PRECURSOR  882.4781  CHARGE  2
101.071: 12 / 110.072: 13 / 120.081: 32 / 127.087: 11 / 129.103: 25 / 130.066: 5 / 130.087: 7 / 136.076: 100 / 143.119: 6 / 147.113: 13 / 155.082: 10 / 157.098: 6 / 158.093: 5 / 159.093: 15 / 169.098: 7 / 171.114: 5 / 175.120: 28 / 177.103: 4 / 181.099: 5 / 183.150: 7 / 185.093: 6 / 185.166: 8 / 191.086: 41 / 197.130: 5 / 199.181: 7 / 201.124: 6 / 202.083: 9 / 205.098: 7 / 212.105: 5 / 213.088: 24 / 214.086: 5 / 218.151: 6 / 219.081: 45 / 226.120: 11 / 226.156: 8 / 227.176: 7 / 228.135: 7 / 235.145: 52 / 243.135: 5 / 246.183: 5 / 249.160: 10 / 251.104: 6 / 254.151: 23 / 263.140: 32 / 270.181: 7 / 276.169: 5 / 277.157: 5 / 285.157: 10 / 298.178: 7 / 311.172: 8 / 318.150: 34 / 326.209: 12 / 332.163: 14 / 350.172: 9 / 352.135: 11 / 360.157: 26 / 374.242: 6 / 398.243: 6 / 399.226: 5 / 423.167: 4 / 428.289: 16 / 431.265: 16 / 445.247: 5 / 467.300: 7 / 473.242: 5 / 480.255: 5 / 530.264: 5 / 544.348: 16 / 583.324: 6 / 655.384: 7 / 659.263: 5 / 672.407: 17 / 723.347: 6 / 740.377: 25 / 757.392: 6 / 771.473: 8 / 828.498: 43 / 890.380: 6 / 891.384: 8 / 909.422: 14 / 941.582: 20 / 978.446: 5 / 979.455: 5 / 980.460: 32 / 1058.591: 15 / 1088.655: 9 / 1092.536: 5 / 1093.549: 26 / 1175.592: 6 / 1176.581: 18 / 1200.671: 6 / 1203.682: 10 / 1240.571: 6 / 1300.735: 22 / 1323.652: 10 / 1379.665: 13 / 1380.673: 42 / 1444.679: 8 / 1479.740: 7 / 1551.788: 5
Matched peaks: y1 +K = 147.113, y2 +V = 246.183, y4 +GA = 374.242, y5 +G = 431.265, y6 +L = 544.348, y7 +Q = 672.407, y8 +V = 771.473, y9 +G = 828.498, y10 +I = 941.582, y11 +F = 1088.655, y12 +D = 1203.682, y13 +P = 1300.735, b2 +VY = 263.140, b3 +S = 350.172, b10 = 1092.536, y1-H2O = 129.103, y1-NH3 = 130.087, y7-NH3 = 655.384, b3-H2O = 332.163, b6-NH3 = 659.263, a2 = 235.145, int. LGG = 228.135, int. IGV = 270.181, int. GVQ = 285.157, int. PDF = 360.157, int. IGVQ = 398.243, int. PDFI = 473.242, int. PDFIG = 530.264, imm(Q) = 101.071, imm(F) = 120.081, imm(Y) = 136.076
Suggested sequence: VYSNPDFIGVQLGGAVK
Chance of being right: 0.90
Precursor error: +9.2 ppm
Intensity explained: 42%
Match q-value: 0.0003

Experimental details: Sample conditions: organism: human gut metagenome; material: feces; clinical group: healthy. The digesting enzyme was trypsin. Mass spectrometer orbitrap, fragmentation HCD.